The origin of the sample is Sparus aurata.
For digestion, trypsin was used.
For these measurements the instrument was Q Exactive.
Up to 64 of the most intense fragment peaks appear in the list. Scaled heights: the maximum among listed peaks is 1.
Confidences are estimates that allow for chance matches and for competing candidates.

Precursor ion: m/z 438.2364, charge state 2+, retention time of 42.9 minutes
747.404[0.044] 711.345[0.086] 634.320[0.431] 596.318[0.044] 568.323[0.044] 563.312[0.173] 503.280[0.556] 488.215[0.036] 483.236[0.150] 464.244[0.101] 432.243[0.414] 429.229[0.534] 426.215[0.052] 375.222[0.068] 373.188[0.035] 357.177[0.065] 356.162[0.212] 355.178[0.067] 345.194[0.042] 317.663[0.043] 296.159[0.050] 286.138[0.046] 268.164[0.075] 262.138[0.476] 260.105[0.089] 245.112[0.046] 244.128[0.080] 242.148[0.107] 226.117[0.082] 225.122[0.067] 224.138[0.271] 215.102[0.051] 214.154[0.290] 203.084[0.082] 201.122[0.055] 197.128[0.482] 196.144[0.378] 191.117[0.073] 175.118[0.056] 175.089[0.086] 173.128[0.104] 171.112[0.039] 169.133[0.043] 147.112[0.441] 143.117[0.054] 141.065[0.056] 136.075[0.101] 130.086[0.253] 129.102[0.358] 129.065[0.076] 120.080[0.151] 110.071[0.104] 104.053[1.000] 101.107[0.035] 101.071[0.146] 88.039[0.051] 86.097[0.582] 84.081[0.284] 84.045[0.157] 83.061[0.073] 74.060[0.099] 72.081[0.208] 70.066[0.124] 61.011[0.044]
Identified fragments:
mz,ion
147.11,y1
262.14,y2
375.22,y3
432.24,y4
503.28,y5
634.32,y6
317.66,y6 2+
747.40,y7
242.15,b2
373.19,b3
129.10,y1-H2O
130.09,y1-NH3
244.13,y2-H2O
245.11,y2-NH3
224.14,b2-H2O
225.12,b2-NH3
355.18,b3-H2O
356.16,b3-NH3
426.22,b4-H2O
483.24,b5-H2O
596.32,b6-H2O
711.35,b7-H2O
101.07,a1
214.15,a2
345.19,a3
429.23,p-H2O 2+
129.07,internal-AG
143.12,internal-GL-CO
171.11,internal-GL
175.09,internal-MA-CO
203.08,internal-MA
260.11,internal-MAG
286.14,internal-GLD
357.18,internal-AGLD
84.05,imm. Q-NH3
84.08,imm. K-NH3
86.10,imm. L/I
88.04,imm. D
101.11,imm. K
104.05,imm. M
Sequence: QLMAGLDK
Certainty: 0.99
Mods: none
Chemical formula: C37H66N10O12S
Theoretical neutral mass: 874.4582 Da
Mass error: +0.0 ppm
Matched intensity: 74%
Taxon: Sparus aurata